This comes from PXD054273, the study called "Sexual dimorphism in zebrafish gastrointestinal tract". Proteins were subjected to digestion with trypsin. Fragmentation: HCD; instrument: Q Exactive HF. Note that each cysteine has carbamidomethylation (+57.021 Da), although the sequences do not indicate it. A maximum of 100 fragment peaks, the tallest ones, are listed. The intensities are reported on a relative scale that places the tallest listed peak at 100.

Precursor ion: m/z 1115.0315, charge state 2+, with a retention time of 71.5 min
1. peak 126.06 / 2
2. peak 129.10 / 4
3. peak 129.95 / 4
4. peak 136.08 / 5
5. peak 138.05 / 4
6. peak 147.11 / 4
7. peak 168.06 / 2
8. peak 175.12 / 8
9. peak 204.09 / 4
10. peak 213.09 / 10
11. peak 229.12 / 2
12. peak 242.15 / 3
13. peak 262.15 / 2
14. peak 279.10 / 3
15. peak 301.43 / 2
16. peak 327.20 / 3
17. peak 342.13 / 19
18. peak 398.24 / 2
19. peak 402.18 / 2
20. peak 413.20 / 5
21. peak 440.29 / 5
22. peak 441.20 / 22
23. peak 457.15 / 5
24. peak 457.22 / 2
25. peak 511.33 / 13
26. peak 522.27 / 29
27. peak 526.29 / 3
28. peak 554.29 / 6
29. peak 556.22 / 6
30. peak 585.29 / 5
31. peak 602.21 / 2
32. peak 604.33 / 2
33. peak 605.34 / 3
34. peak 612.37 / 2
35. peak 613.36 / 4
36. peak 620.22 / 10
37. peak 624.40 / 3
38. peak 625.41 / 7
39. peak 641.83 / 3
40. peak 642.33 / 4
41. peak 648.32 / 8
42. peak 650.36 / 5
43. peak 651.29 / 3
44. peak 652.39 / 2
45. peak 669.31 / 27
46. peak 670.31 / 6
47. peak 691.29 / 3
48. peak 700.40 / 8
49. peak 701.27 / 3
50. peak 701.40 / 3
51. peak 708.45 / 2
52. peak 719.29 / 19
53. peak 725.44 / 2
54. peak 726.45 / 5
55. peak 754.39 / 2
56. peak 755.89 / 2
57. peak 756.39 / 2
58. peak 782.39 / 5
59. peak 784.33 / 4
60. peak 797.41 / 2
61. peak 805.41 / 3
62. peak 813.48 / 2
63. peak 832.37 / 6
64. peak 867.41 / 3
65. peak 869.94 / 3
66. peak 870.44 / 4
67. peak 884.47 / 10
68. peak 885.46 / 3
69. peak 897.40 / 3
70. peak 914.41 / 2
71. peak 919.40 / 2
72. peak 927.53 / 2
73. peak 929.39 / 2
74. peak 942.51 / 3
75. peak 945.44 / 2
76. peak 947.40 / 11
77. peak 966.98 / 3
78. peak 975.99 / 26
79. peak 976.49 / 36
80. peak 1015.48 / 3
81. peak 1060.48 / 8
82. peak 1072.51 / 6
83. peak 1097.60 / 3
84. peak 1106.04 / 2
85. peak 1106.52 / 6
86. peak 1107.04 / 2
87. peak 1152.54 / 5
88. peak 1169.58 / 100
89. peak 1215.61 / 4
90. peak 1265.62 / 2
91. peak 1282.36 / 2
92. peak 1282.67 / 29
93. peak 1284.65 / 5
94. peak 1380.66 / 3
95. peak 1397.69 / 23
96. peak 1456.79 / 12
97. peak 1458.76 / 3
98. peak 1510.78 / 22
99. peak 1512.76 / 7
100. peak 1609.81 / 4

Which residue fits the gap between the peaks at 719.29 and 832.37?
The peaks are 113.08 apart, matching leucine or isoleucine (L/I) with residue mass 113.08.

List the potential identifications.
YDPDEVLDLPGMSFKPSYR
Confidence: 99%
Alternative assignments: none in contention

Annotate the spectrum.
- y1 +R, 175.12
- y4 +PSY, 522.27
- y5 +K, 650.36
- y6 +F, 797.41
- y7 +S, 884.47
- y9 +GM, 1072.51
- y10 +P, 1169.58
- y10^2, 585.29
- y11 +L, 1282.67
- y11^2, 641.83
- y12 +D, 1397.69
- y13 +L, 1510.78
- y13^2, 755.89
- y14^2 +V, 805.41
- y15^2 +E, 869.94
- y17^2 +PD, 975.99
- b2 +YD, 279.10
- b5 +PDE, 620.22
- b6 +V, 719.29
- b7 +L, 832.37
- b8 +D, 947.40
- b9 +L, 1060.48
- y10-17, 1152.54
- y11-17, 1265.62
- y12-17, 1380.66
- y17-18^2, 966.98
- b5-18, 602.21
- b6-18, 701.27
- b8-18, 929.39
- a6, 691.29
- a8, 919.40
- p-18^2, 1106.04
- p-17^2, 1106.52
- internal DP, 213.09
- internal EV, 229.12
- internal PDE, 342.13
- internal PDEV, 441.20
- internal DPDE, 457.15
- internal PDEVL, 554.29
- internal PGMSFK, 648.32
- internal PDEVLD, 669.31
- imm(Y), 136.08
- y13^2 iso1, 756.39
- y15^2 iso1, 870.44
- y17^2 iso1, 976.49

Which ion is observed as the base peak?
m/z 1169.58 = y10; the last 10 residues (PGMSFKPSYR), charge 1+.

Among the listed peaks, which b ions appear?
b2, b5, b6, b7, b8 and b9.

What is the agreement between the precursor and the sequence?
The calculated m/z is 1115.0303, so the error is +1.1 ppm.

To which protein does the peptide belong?
Carboxypeptidase (si:ch211-122f10.4, F1QYP6), residues 22 to 40.